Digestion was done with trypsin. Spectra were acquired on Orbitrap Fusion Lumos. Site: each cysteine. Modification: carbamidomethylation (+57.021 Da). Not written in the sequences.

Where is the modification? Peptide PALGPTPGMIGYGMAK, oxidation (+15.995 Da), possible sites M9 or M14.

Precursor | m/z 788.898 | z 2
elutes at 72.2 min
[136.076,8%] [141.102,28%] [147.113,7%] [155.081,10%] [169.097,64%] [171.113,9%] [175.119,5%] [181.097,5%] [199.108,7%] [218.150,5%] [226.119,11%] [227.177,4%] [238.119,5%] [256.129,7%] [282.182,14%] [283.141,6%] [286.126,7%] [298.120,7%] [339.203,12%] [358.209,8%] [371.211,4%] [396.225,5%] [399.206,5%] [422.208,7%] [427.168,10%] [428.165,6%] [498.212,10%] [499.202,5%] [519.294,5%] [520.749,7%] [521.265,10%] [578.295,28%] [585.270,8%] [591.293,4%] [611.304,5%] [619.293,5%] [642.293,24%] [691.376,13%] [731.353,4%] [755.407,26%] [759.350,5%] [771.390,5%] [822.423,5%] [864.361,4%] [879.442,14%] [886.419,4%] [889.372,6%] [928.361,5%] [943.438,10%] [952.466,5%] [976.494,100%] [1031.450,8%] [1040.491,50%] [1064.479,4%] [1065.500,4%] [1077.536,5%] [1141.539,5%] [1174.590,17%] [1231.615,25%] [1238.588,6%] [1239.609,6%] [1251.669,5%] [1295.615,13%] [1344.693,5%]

It sits on M14: PALGPTPGMIGYGM(+15.99)AK. ion(s): y4 at 422.208, y5 at 585.270 and y6 at 642.293 | fits: M14 | does not fit: M9.

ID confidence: 99%
Peak identities:
ion	m/z
Imm-Y	136.076
a2	141.102
y1	147.113
int GP	155.081
b2	169.097
int LG	171.113
int PT-H2O	181.097
int PT	199.108
y2	218.150
int GPT-H2O	238.119
int GPT	256.129
b3	282.182
b4	339.203
y4-CH4SO	358.209
int PGMI	399.206
y4	422.208
b6-H2O	519.294
y10 2+	520.749
y6-CH4SO	578.295
y5	585.270
int PGMIGY	619.293
y6	642.293
b8	691.376
b9	822.423
y9-CH4SO	879.442
y8	886.419
y9	943.438
y10-CH4SO	976.494
y10	1040.491
y11-CH4SO	1077.536
y11	1141.539
y12-CH4SO	1174.590
y13-CH4SO	1231.615
y12	1238.588
y13	1295.615
y14-CH4SO	1344.693